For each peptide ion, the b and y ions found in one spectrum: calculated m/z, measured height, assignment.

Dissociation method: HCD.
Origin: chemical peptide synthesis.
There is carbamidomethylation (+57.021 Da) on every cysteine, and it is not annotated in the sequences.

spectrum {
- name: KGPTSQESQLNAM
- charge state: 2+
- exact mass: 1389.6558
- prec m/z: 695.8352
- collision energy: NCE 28
m/z & Intensität & Zuordnung \\
621.310 & 100 & b12(2+) \\
943.448 & 74 & b9 \\
1056.532 & 45 & b10 \\
221.095 & 30 & y2 \\
728.357 & 25 & b7 \\
528.770 & 23 & b10(2+) \\
585.791 & 22 & b11(2+) \\
1170.575 & 19 & b11 \\
815.389 & 18 & b8 \\
472.228 & 17 & b9(2+) \\
150.058 & 15 & y1 \\
335.138 & 14 & y3 \\
599.315 & 11 & b6 \\
448.222 & 8 & y4 \\
408.198 & 7 & b8(2+) \\
384.224 & 6 & b4 \\
364.682 & 5 & b7(2+) \\
1241.612 & 4 & b12 \\
663.313 & 3 & y6 \\
186.124 & 2 & b2 \\
471.256 & 2 & b5 \\
}

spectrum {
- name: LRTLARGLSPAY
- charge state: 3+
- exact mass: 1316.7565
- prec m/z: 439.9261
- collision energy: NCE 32
m/z & Intensität & Zuordnung \\
484.804 & 100 & b9(2+) \\
555.361 & 97 & b5 \\
568.849 & 94 & b11(2+) \\
182.081 & 71 & y1 \\
533.330 & 12 & b10(2+) \\
441.288 & 8 & b8(2+) \\
186.124 & 3 & b3(2+) \\
356.235 & 3 & b6(2+) \\
270.192 & 2 & b2 \\
384.746 & 2 & b7(2+) \\
350.171 & 1 & y3 \\
}

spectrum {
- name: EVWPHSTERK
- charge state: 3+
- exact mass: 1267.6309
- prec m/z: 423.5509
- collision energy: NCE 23
m/z & Intensität & Zuordnung \\
427.728 & 100 & y7(2+) \\
520.767 & 44 & y8(2+) \\
379.201 & 34 & y6(2+) \\
512.250 & 8 & b4 \\
620.336 & 8 & y5 \\
533.304 & 3 & y4 \\
147.113 & 2 & y1 \\
229.118 & 2 & b2 \\
570.301 & 2 & y9(2+) \\
757.395 & 2 & y6 \\
}

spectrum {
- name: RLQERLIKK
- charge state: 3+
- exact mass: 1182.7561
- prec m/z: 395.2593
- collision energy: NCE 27
m/z & Intensität & Zuordnung \\
519.333 & 100 & b8(2+) \\
147.113 & 18 & y1 \\
455.285 & 17 & b7(2+) \\
398.743 & 6 & b6(2+) \\
342.201 & 4 & b5(2+) \\
398.251 & 3 & b3 \\
329.242 & 2 & y5(2+) \\
514.335 & 2 & y8(2+) \\
527.294 & 2 & b4 \\
275.208 & 1 & y2 \\
}